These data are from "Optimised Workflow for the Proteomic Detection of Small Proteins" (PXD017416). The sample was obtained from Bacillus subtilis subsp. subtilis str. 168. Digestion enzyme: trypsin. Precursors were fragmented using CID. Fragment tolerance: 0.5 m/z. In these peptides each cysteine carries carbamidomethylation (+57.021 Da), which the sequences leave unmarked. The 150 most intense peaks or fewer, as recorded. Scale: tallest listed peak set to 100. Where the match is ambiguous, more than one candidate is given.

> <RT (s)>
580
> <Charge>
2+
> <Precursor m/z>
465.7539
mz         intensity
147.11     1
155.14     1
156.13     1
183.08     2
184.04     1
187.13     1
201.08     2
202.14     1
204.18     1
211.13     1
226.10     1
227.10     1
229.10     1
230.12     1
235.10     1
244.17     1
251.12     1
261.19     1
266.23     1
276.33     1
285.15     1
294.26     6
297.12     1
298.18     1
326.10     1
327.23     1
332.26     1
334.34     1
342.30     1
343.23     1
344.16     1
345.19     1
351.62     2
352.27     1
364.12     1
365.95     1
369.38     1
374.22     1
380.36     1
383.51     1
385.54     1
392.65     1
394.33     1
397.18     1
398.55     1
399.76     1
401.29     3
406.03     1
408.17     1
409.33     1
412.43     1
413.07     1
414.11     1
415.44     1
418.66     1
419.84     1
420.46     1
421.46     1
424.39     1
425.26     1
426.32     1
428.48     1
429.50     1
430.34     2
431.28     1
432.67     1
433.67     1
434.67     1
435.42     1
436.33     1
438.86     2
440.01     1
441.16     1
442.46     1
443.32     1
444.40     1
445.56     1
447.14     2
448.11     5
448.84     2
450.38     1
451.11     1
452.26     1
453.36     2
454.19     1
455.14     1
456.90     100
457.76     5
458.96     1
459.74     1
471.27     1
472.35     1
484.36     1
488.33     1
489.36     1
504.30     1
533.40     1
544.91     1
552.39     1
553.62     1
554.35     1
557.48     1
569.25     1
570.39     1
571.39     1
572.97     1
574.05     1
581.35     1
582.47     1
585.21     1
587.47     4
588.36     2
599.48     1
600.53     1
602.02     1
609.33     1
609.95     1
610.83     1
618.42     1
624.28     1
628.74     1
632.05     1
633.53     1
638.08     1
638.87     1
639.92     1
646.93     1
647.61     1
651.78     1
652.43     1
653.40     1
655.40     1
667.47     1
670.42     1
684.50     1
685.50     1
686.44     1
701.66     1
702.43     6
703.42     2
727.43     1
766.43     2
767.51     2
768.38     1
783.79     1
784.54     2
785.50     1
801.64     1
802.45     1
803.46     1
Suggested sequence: EVDVRANK (prob. 0.99)
Calculated mass: 929.4930 Da
Error: +0.2 ppm
Cleavages seen: 3 of 7
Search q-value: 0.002
Source protein: Large ribosomal subunit protein uL23 (rplW, P42924)
Location: 29-36
Species: Bacillus subtilis
Neutral mass: 929.493 Da
Specificity: one end was not made by the enzyme
Order taken from the database: V4-K8
Peaks accounted for:
y5(2+): 294.26
y6(2+): 351.62
y7(2+): 401.29
precursor-H2O(2+): 456.90
y5: 587.47
y5+i: 588.36
y6: 702.43
y6+i: 703.42